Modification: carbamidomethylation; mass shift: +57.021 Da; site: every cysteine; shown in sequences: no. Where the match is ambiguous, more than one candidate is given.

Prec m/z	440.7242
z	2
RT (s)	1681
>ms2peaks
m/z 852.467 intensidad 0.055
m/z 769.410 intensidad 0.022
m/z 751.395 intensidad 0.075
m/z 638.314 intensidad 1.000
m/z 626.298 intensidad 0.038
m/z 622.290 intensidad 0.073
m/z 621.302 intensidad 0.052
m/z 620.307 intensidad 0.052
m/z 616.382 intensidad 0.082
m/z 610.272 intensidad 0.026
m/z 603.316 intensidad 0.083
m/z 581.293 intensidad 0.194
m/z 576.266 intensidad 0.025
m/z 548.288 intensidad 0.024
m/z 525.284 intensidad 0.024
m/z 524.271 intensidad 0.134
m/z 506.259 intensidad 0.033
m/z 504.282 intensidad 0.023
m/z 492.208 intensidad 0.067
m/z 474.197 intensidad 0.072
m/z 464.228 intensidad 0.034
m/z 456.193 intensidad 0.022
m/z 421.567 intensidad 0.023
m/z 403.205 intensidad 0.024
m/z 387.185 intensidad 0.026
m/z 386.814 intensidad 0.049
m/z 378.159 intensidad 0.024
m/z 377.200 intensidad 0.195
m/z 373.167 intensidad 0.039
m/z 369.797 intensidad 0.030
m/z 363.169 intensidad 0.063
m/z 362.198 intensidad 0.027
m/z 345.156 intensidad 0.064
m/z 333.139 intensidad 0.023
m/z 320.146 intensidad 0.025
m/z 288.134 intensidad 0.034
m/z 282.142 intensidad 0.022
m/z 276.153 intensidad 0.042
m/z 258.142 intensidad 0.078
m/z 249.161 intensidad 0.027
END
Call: ELGGFTEK
Estimated probability: 99%
Chemical formula: C39H61N9O14
Calculated mass: 879.4338 Da
Mass error: +0.1 ppm
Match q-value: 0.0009
Protein match: Translocator protein (TSPO, P30536)
Organism: Homo sapiens
Peak labels:
* 258.142 = y2-H2O
* 276.153 = y2
* 282.142 = b3-H2O
* 377.200 = y3
* 506.259 = y4-H2O
* 524.271 = y4
* 581.293 = y5
* 620.307 = y6-H2O
* 638.314 = y6
* 751.395 = y7

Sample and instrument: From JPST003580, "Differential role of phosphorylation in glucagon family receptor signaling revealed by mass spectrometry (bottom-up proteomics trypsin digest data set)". Derived from Homo sapiens. Experimental condition: strain: FreeStyle 293-F; material: cells; treatment: biotinylated GCGR agonist; dose: 1 µM; time: 10 min. Proteins were cut into peptides with trypsin.